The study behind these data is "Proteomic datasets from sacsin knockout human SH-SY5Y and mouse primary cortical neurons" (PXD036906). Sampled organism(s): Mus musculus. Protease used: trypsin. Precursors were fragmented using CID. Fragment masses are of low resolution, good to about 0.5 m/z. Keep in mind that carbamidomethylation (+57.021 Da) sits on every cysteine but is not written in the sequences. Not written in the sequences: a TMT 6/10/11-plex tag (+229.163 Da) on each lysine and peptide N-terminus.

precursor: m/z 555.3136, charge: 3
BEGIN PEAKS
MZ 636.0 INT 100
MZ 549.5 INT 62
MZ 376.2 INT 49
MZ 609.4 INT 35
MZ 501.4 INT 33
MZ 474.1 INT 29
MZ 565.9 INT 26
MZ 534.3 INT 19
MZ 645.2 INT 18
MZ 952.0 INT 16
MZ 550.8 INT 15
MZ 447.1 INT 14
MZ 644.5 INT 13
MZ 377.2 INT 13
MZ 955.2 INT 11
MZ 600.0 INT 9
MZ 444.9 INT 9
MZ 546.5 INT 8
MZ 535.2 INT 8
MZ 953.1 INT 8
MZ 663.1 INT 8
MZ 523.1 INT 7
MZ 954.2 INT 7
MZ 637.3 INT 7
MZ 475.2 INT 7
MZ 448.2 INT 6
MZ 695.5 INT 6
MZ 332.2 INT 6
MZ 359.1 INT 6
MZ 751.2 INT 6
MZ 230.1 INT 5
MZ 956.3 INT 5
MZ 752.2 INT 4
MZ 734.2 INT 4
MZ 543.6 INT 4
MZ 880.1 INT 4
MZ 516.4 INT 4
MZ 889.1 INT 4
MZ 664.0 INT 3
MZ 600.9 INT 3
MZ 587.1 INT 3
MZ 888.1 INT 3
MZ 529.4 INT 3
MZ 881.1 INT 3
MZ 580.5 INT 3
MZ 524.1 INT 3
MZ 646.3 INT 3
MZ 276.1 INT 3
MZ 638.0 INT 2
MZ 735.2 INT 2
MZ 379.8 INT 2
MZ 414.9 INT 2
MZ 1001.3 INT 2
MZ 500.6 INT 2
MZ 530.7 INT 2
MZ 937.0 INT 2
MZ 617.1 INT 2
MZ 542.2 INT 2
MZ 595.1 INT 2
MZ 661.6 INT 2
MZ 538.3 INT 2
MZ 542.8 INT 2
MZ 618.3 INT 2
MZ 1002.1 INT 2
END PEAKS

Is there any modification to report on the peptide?
No, none.

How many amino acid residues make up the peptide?
Residue count: 12.

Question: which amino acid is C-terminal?
It is lysine (K).

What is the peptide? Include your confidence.
LGNSTDALESAK (near certain)

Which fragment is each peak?
359.1,y1-NH3
376.2,y1
377.2,y1 isotope
444.9,b7++
447.1,y2
501.4,b8++
534.3,y3
535.2,y3 isotope
549.5,precursor-H2O+++
565.9,b9++
609.4,b10++
636.0,b11-H2O++
644.5,b11++

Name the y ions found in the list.
y1, y2 and y3.

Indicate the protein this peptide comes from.
Peroxisomal membrane protein 11B (Pex11b, Q9Z210), residues 61 to 72 (shared; other genes: 1).

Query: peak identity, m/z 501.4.
Assignment for m/z 501.4: b8++, i.e. the first 8 residues (LGNSTDAL), charge 2+.